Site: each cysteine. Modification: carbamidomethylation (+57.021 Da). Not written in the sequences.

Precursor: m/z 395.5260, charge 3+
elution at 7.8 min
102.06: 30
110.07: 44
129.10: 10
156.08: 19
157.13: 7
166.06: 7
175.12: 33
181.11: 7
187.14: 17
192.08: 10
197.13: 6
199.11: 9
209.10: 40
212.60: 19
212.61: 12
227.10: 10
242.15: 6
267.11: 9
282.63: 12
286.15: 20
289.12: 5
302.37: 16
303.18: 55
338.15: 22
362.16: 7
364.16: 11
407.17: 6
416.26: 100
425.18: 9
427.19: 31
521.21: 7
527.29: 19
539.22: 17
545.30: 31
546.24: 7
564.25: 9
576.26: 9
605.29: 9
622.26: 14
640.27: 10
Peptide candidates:
1. AHESNTEIQR [confident, 99%]
Modifications: none; Elemental formula: C47H77N17O19; Precursor error: -1.7 ppm; Intensity explained: 66%; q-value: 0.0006; From protein: Lpg1148 family Dot/Icm T4SS effector (JBJ86_12130, A0AAN5PKP6); Residues: 441-450; Organism: Legionella pneumophila; Precursor neutral mass: 1183.556 Da; Order not shown by the fragments: A1-H2
Fragment assignments: 102.06 [E immonium]; 110.07 [H immonium]; 175.12 [y1]; 181.11 [a2]; 209.10 [b2]; 242.15 [int IQ]; 267.11 [int HE]; 286.15 [y2-NH3]; 303.18 [y2]; 338.15 [b3]; 407.17 [b4-H2O]; 416.26 [y3]; 425.18 [b4]; 521.21 [b5-H2O]; 527.29 [y4-H2O]; 539.22 [b5]; 545.30 [y4]; 622.26 [b6-H2O]; 640.27 [b6]

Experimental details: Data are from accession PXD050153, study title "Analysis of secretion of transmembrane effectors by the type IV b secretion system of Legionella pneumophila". The sample derives from Legionella pneumophila. Proteins were cut into peptides with trypsin. Peptides were fragmented with HCD and the spectra were recorded on Q Exactive.